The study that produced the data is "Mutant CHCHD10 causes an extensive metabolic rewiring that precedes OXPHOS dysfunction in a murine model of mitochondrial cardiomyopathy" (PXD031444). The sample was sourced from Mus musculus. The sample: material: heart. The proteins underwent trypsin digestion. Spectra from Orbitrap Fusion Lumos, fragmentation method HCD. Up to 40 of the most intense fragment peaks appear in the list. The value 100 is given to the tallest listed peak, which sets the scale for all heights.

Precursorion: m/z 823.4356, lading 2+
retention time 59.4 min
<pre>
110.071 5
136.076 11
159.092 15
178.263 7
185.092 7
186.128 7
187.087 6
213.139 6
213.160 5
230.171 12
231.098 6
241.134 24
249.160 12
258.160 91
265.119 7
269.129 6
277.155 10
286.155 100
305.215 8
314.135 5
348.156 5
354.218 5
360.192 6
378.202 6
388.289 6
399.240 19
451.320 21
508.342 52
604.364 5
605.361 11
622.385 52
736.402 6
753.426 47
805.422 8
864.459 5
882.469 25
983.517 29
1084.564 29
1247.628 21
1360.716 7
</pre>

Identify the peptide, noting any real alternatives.
WVIYTTEMNGK[TMTpro], 0.99

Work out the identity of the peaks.
136.08 imm Y, 159.09 imm W, 213.16 internal-VI, 231.10 internal-TE, 249.16 internal-IY-CO, 258.16 a2, 265.12 internal-YT, 277.16 internal-IY, 286.16 b2, 305.22 intact tag, 360.19 internal-IYT-H2O, 378.20 internal-IYT, 399.24 b3, 451.32 y1, 508.34 y2, 605.36 y3-NH3, 622.39 y3, 736.40 y4-NH3, 753.43 y4, 864.46 y5-H2O, 882.47 y5, 983.52 y6, 1084.56 y7, 1247.63 y8, 1360.72 y9

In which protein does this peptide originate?
NADH dehydrogenase [ubiquinone] 1 alpha subcomplex subunit 12 (Ndufa12, Q7TMF3), residues 61 to 71.